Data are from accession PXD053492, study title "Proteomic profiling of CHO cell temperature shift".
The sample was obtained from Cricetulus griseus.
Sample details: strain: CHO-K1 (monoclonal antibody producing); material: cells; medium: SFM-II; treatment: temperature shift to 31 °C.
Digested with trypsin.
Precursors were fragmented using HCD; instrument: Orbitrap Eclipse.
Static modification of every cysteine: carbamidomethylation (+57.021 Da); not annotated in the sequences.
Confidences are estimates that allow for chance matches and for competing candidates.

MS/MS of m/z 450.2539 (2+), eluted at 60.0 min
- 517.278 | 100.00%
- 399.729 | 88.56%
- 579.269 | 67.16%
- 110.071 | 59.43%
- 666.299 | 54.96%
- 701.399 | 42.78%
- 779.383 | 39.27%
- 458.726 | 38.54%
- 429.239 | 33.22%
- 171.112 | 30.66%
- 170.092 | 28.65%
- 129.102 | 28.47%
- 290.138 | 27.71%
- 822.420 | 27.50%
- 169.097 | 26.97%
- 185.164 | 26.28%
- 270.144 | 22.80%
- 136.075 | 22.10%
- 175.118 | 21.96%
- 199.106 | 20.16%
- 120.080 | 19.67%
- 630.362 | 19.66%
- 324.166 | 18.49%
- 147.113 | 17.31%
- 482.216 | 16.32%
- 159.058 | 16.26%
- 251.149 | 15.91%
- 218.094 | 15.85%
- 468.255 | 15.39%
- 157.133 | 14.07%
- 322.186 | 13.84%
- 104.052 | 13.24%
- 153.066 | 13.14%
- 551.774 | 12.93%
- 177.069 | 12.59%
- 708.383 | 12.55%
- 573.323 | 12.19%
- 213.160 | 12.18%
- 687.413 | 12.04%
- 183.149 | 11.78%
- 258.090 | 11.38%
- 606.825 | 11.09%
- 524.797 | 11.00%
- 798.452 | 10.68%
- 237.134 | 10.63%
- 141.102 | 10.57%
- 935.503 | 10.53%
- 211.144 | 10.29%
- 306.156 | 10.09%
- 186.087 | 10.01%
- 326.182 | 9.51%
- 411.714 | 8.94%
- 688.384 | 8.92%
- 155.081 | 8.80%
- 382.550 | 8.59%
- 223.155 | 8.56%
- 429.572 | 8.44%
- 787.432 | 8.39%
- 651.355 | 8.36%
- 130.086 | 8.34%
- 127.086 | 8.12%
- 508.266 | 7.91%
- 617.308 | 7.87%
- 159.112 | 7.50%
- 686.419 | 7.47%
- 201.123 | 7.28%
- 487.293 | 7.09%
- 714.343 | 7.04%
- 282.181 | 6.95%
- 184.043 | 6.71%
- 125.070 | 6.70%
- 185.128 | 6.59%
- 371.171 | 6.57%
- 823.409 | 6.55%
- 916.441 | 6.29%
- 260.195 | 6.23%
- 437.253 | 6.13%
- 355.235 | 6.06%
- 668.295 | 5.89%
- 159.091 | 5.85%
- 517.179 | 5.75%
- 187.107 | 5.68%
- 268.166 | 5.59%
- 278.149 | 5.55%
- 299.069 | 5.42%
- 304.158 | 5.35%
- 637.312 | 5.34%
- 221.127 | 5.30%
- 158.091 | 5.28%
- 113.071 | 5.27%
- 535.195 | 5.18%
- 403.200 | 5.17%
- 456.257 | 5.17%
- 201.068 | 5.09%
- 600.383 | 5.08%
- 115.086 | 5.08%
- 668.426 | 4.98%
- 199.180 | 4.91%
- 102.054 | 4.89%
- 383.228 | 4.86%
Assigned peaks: 147.113: y1, 260.195: y2, 517.278: y4, 630.362: y5, 701.399: y6, 798.452: y7, 399.729: y7^2+, 199.106: b2, 270.144: b3, 383.228: b4, 129.102: y1-H2O, 130.086: y1-NH3, 403.200: y3-NH3, 171.112: a2, 355.235: a4, 282.181: int(PAI), 371.171: int(IPC)
Rank 1: TPAIPCLK
Conf.: very strong
Alternatives: none
PTMs: only the fixed ones
Formula: C40H70N10O11S
Intensity explained: 28%
Cleavages seen: 6 of 7
Order not shown by the fragments: P5-C6
Probable second peptide in the scan: NMSVHLSPCFR (3+, m/z 449.88): 175.118: y1, 322.186: y2, 482.216: y3, 579.269: y4, 666.299: y5, 779.383: y6, 916.441: y7